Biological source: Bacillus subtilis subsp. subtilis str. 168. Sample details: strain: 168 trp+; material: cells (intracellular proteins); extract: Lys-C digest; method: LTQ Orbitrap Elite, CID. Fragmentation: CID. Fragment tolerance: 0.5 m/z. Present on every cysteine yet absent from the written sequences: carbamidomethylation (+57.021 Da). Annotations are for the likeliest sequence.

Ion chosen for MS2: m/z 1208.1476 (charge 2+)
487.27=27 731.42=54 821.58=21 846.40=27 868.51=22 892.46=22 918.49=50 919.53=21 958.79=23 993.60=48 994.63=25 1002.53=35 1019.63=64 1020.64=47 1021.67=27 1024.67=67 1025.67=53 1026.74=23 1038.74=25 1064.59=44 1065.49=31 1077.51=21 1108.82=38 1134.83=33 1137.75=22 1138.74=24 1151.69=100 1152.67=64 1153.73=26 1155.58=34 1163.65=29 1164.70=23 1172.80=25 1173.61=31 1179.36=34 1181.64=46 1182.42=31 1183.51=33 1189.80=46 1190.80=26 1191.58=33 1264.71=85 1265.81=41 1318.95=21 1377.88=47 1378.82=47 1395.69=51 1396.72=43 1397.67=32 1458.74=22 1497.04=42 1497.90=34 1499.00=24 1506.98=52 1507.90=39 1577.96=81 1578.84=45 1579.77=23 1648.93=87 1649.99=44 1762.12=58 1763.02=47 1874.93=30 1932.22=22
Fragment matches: y10 or b13 = 1151.69, y15 = 1648.93, y11 = 1264.71, y14 = 1577.96, y16 = 1762.12, y6 = 731.42, y13 = 1506.98, y8 = 993.60, y12 M+1 = 1378.82, y12 = 1377.88, y16 M+1 = 1763.02, y14 M+1 = 1578.84, y9 = 1064.59, y15 M+1 = 1649.99, y11 M+1 = 1265.81, y13 M+1 = 1507.90, y21^2 = 1108.82, y9 M+1 = 1065.49, y17 = 1874.93, y7 = 846.40, y4 = 487.27, y23^2 = 1172.80, y8 M+1 = 994.63, b12 = 1038.74, y18 = 1932.22, b11-17 = 892.46, b10-17 = 821.58
Suggested sequence: AGAVNAGLLAAQ[+0.9840]ILSAFDEDLARK
ID confidence: 0.90
Mods: deamidation on Q12 | Molecular formula: C106H175N29O35 | Explained intensity: 49% | Source protein: N5-carboxyaminoimidazole ribonucleotide mutase (purE, P12044) | Residues: 119-142 | Species: Bacillus subtilis | Order not shown by the fragments: G2-A3, V4-A6, L14-S15, E19-D20, L21-K24